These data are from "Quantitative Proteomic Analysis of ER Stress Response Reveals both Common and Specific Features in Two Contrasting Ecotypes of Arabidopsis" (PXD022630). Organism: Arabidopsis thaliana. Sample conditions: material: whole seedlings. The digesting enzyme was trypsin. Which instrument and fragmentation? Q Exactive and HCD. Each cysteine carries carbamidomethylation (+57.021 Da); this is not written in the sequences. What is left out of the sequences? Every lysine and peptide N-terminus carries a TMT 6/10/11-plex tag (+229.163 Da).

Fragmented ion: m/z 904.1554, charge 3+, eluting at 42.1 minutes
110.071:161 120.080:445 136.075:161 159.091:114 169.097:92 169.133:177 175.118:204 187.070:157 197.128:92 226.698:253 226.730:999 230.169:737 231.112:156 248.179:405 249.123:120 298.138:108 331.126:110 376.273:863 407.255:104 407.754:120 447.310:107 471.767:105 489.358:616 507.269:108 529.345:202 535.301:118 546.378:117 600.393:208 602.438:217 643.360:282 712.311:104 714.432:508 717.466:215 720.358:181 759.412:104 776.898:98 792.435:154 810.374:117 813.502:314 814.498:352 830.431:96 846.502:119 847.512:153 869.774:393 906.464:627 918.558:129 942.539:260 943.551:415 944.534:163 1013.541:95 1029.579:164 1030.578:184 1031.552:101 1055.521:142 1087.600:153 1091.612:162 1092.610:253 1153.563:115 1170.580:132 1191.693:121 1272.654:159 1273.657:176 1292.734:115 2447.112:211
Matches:
1) VTVANVESGGEFTVSSAEDILK, confident, 99%
Elemental formula: C113[13C]8H198N26[15N]2O41 | Theoretical neutral mass: 2709.4478 Da | Precursor mass error: -1.3 ppm | Share of listed intensity explained: 39% | Cleavages seen: 13 of 21 | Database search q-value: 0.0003 | Measured neutral mass: 2709.444 Da | Order not fixed by the main ion series: V1-V3, G9-E11, F12-V14, S15-A17
Fragment ions: y1 at 376.273, y2 at 489.358, y3 at 602.438, y4 at 717.466, y5 at 846.502, y8 at 1091.612, b3 at 529.345, b4 at 600.393, b5 at 714.432, b6 at 813.502, b7 at 942.539, b8 at 1029.579, b11 at 1272.654, int. ESGG at 331.126, immonium F at 120.080, cleaved tag at 230.169, b8 iso1 at 1030.578, b11 iso1 at 1273.657